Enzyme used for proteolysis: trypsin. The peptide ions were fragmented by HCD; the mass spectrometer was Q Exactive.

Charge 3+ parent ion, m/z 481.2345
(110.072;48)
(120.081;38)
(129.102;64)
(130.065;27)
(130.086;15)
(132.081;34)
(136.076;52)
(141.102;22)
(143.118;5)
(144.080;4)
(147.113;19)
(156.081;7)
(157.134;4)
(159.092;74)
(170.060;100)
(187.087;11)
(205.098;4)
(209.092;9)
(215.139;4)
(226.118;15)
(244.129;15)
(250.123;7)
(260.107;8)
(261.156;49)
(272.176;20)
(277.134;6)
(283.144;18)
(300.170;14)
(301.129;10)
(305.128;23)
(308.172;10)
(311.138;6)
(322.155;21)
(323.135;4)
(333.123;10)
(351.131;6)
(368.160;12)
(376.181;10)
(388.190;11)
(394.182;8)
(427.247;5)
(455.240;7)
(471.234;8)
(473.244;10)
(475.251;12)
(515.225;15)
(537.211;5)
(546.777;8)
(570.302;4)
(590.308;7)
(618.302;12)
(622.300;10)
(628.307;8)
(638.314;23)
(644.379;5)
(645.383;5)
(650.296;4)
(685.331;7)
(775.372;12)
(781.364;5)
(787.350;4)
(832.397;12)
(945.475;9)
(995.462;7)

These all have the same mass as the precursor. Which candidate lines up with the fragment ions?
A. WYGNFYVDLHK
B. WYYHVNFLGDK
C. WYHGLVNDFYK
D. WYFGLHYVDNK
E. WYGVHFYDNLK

It's D: WYFGLHYVDNK.

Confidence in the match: 99%
Ion assignments:
110.07,Imm-H
120.08,Imm-F
129.10,y1-H2O+
130.09,y1-NH3+
136.08,Imm-Y
147.11,y1+
159.09,Imm-W
205.10,internal FG
244.13,y2-NH3+
261.16,y2+
283.14,internal YF-CO
301.13,internal HY
308.17,internal GLH
311.14,internal YF
322.16,a2+
368.16,internal YFG
376.18,y3+
388.19,y6++
455.24,internal FGLH
471.23,internal GLHY
473.24,y8++
475.25,y4+
515.23,internal HYVD
546.78,y9++
628.31,y10++
638.31,y5+
775.37,y6+
945.48,y8+